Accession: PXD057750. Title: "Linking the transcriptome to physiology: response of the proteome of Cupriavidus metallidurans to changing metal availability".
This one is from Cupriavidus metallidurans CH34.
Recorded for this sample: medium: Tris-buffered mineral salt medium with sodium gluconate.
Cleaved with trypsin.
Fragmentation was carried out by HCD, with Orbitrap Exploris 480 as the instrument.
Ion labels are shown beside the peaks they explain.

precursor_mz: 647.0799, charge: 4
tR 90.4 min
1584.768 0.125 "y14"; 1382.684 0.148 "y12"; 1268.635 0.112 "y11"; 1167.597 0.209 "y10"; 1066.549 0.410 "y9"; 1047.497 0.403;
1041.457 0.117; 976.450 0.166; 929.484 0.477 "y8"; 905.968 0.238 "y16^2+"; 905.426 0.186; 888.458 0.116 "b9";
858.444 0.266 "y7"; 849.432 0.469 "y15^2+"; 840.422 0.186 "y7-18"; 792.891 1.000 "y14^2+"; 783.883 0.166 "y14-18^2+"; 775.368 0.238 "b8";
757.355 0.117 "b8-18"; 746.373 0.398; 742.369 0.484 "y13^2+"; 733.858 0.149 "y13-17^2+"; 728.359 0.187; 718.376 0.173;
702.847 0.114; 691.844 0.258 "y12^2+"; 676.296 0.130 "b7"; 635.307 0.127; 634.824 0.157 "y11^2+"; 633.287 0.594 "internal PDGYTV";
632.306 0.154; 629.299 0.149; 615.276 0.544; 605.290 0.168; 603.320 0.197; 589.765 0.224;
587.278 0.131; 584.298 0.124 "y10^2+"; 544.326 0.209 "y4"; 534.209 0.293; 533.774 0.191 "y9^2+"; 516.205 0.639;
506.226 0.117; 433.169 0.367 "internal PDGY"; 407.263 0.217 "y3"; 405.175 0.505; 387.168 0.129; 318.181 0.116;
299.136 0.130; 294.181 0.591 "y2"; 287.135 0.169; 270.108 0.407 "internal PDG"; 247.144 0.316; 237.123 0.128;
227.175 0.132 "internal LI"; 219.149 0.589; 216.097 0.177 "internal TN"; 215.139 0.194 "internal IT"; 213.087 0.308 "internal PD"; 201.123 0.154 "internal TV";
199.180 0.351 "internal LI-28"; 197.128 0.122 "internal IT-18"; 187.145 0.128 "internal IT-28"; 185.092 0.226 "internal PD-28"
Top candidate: AAPDGYTVLITTNTTHAANEHLFK
Assignment confidence: 0.99
Mods: none | Calculated mass: 2584.2922 Da | Precursor mass error: -0.6 ppm | Share of listed intensity explained: 60% | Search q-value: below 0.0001 | Measured neutral mass: 2584.290 Da
Another precursor seems to contribute: FVAAGMNPMDLK/2 at m/z 647.32, with 247.144 is b2; 318.181 is b3; 603.320 is y5; 905.426 is y8; 1047.497 is y10